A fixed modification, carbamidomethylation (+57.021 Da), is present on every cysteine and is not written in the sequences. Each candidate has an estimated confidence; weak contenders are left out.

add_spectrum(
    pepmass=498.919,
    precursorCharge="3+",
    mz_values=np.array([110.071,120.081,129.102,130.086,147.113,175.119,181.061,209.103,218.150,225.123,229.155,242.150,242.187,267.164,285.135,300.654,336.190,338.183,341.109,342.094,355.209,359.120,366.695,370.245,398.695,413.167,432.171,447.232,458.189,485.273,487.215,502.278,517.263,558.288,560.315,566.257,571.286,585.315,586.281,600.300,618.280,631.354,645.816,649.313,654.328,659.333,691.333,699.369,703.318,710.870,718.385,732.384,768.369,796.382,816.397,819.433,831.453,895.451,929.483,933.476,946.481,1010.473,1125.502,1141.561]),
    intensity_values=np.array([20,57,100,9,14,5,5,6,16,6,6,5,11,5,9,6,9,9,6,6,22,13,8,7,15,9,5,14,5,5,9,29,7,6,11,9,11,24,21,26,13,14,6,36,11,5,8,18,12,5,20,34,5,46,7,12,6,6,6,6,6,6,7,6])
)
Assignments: {"immonium H": 110.071, "immonium F": 120.081, "y1-H2O": 129.102, "y1-NH3": 130.086, "y1": 147.113, "HA internal": 209.103, "y2": 218.150, "b2": 242.187, "FH internal": 285.135, "b5++": 300.654, "y3-NH3": 338.183, "y3": 355.209, "QDD internal": 359.120, "y6-CH4SO++": 366.695, "b3": 370.245, "y6++": 398.695, "M[Oxidation]FH internal": 432.171, "QDDV internal": 458.189, "b4": 485.273, "KQDD internal": 487.215, "y4": 502.278, "y5-CH4SO": 585.315, "b5": 600.300, "y10-H2O++": 618.280, "y5": 649.313, "y11-CH4SO++": 659.333, "y11++": 691.333, "b6": 699.369, "y6-CH4SO": 732.384, "y6": 796.382, "y7-CH4SO": 831.453, "y7": 895.451, "b8-CH4SO": 929.483, "y8-CH4SO": 946.481, "y8": 1010.473, "y9": 1125.502}
First choice: LKQDDVFM[Oxidation]FHAK (prob. 99%)
PTMs: oxidation on M8
Formula: C68H103N17O19S
Monoisotopic mass: 1493.7337 Da
Intensity explained: 72%
Bond coverage: 11 of 11
Precursor neutral mass: 1493.735 Da

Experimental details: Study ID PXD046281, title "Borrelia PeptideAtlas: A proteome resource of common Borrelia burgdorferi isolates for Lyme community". The specimen is from Borreliella burgdorferi. Experimental condition: run type: fraction series; strain: B31-5A4; extract: total proteome, high pH reversed-phase fractionation; fraction: fraction 5.